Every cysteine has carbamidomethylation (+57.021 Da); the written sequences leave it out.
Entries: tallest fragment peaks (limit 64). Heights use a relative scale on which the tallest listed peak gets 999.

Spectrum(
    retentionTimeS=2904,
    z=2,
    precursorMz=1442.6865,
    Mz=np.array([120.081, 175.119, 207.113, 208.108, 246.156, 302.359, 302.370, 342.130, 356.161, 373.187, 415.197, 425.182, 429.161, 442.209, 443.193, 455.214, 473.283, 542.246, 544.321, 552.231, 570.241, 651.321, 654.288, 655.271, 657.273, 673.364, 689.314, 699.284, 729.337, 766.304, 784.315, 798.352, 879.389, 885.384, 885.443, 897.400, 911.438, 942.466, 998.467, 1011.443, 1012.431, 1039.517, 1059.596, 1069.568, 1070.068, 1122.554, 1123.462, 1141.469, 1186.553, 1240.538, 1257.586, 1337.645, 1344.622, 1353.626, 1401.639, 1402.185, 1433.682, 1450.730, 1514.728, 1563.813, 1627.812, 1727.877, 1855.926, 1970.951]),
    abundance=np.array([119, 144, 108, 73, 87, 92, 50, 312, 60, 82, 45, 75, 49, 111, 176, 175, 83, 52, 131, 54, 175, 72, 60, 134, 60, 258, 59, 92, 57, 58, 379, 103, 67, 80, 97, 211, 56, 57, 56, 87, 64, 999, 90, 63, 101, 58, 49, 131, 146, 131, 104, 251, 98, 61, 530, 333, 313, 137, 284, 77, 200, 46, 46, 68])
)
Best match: QPFSPDELDEVIIGSAM[Oxidation]PGPDEANIAR
Estimated confidence: very strong
Modified residues: oxidation on M17
Elemental formula: C124H194N32O45S
Mass error: -0.4 ppm
Intensity explained: 75%
Backbone bonds with an ion: 15 of 26
Stretches of unproven order: Q1-F3, S4-L8, E10-I12, S15-A16, P20-D21, N24-I25
Interpreted peaks:
- 120.081: imm. F
- 175.119: y1
- 208.108: b2-H2O
- 246.156: y2
- 342.130: internal PDE
- 356.161: b3-NH3
- 373.187: b3
- 429.161: internal SPDE
- 442.209: b4-H2O
- 443.193: b4-NH3
- 455.214: internal PDEL
- 473.283: y4
- 544.321: y5
- 570.241: internal PDELD
- 654.288: b6-H2O
- 655.271: b6-NH3
- 673.364: y6
- 699.284: internal PDELDE
- 784.315: b7-NH3
- 885.443: y8
- 897.400: b8-NH3
- 942.466: y9
- 1011.443: b9-H2O
- 1012.431: b9-NH3
- 1039.517: y10
- 1122.554: y11-CH4SO
- 1141.469: b10-NH3
- 1186.553: y11
- 1240.538: b11-NH3
- 1337.645: y14-CH4SO
- 1344.622: y13
- 1353.626: b12-NH3
- 1401.639: y14
- 1433.682: precursor-H2O 2+
- 1450.730: y15-CH4SO
- 1514.728: y15
- 1563.813: y16-CH4SO
- 1855.926: y18
- 1970.951: y19

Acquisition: The analysed material came from Legionella pneumophila. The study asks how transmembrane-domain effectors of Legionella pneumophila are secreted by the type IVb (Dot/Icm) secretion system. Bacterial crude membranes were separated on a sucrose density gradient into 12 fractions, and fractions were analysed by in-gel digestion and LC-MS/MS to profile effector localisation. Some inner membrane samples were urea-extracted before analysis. Sucrose gradient membrane fractionation into 12 fractions, optional 8 M urea extraction, SDS-PAGE, in-gel trypsin/chymotrypsin digestion; Easy-nLC 1200 reversed phase 57 or 87 min gradient, Q Exactive HF data-dependent HCD. For digestion, trypsin was used. Peptide fragmentation: HCD.